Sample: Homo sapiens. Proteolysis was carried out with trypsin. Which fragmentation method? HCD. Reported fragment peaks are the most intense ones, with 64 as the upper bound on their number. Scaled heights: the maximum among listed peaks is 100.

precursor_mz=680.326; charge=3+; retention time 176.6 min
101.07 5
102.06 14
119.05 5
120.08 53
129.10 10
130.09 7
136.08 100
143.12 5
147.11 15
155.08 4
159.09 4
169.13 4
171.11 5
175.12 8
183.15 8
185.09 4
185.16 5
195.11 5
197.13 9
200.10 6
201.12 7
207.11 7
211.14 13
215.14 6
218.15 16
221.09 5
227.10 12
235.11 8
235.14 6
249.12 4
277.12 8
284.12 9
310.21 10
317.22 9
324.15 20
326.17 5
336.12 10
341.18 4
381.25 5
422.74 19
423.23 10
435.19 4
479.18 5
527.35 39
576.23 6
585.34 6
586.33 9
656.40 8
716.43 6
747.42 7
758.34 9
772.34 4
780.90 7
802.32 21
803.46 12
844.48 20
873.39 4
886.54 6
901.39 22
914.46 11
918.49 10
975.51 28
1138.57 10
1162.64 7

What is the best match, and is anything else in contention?
FSDEPPEVYGDFEPLVAK [secure]

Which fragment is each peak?
immonium E = 102.06 | immonium F = 120.08 | y1-18 = 129.10 | y1-17 = 130.09 | immonium Y = 136.08 | int(VA-28) = 143.12 | y1 = 147.11 | int(VA) = 171.11 | int(PL-28) = 183.15 | int(PP) = 195.11 | y2-17 = 201.12 | a2 = 207.11 | int(PL) = 211.14 | y2 = 218.15 | int(YG) = 221.09 | int(EP) = 227.10 | b2 = 235.11 | int(FE-28) = 249.12 | int(FE) = 277.12 | int(PLV) = 310.21 | y3 = 317.22 | int(EPP) = 324.15 | int(PEV) = 326.17 | int(YGD) = 336.12 | int(PLVA) = 381.25 | int(VYGD) = 435.19 | b4 = 479.18 | y5 = 527.35 | b5 = 576.23 | y14(2+) = 780.90 | b7 = 802.32 | y7 = 803.46 | a8 = 873.39 | b8 = 901.39 | y8 = 918.49 | y9 = 975.51 | y10 = 1138.57

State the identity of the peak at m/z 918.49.
At m/z 918.49 the ion is y8, which denotes the last 8 residues (DFEPLVAK), charge 1+.

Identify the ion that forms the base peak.
m/z 136.08 is immonium Y: the immonium ion of tyrosine.

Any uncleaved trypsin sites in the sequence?
No missed sites.

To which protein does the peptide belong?
Torsin-1A-interacting protein 1 (TOR1AIP1, Q5JTV8), residues 59 to 76.